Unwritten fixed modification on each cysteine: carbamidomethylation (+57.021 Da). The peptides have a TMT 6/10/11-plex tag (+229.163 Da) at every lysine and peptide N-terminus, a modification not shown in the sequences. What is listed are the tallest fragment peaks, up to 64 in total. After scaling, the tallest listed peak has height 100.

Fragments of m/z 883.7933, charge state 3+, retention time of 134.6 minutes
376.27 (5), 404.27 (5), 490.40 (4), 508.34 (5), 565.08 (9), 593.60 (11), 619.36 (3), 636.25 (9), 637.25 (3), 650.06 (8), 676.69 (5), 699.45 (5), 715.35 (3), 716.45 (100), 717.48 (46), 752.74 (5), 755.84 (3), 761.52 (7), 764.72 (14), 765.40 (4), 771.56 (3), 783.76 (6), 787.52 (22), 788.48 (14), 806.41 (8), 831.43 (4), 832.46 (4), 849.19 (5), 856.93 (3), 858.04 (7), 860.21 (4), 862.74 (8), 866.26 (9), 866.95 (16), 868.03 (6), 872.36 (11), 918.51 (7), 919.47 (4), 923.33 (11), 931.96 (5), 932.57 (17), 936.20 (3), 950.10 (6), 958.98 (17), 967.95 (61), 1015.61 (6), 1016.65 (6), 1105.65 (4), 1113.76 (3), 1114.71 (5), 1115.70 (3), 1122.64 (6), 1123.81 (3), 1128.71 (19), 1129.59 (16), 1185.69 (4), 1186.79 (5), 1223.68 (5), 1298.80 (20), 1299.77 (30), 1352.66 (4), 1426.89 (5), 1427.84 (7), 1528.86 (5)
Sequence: SSPGTQDLLGIQTGM[Oxidation]MAPENK
Match probability: 95%
Could also be: SSPGTQDLLGIQTGMM[Oxidation]APENK [5%]
Positional isomers that this scan does not fully resolve.
PTMs: oxidation on M15
Calculated monoisotopic mass: 2648.3555 Da
Error: +1.0 ppm
Explained intensity: 59%
Bonds covered: 11 of 20
Protein match: Centrosomal protein of 170 kDa (CEP170, Q5SW79)
Residues: 312-332
Precursor neutral mass: 2648.358 Da
Explained peaks under the best match:
376.27 5 none
404.27 5 b2
490.40 4 y2
508.34 5 none
565.08 9 b9^2
593.60 11 b10^2
619.36 3 y3
636.25 9 none
637.25 3 none
650.06 8 b11^2
676.69 5 none
699.45 5 y4-NH3
715.35 3 none
716.45 100 y4
717.48 46 y4+i
752.74 5 none
755.84 3 none
761.52 7 y12^2
764.72 14 b13^2
765.40 4 none
771.56 3 none
783.76 6 none
787.52 22 y5 or b6
788.48 14 none
806.41 8 none
831.43 4 none
832.46 4 none
849.19 5 none
856.93 3 none
858.04 7 none
860.21 4 none
862.74 8 none
866.26 9 none
866.95 16 none
868.03 6 none
872.36 11 none
918.51 7 y6
919.47 4 y6+i
923.33 11 none
931.96 5 none
932.57 17 none
936.20 3 none
950.10 6 none
958.98 17 none
967.95 61 b17^2
1015.61 6 b8
1016.65 6 none
1105.65 4 y8-NH3
1113.76 3 none
1114.71 5 y19-H2O^2
1115.70 3 none
1122.64 6 y8
1123.81 3 none
1128.71 19 b9
1129.59 16 b9+i
1185.69 4 b10
1186.79 5 none
1223.68 5 y9
1298.80 20 b11
1299.77 30 none
1352.66 4 none
1426.89 5 b12
1427.84 7 none
1528.86 5 none

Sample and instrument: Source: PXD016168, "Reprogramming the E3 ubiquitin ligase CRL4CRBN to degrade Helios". In terms of species, the sample is from Homo sapiens. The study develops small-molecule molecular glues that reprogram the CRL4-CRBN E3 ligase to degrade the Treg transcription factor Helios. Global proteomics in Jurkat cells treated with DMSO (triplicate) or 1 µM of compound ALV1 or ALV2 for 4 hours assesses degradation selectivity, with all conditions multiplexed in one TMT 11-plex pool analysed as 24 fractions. The proteins had been digested by trypsin. Instrument = Orbitrap Fusion Lumos; fragmentation = CID. Low-resolution MS/MS; allow 0.5 m/z on fragment masses.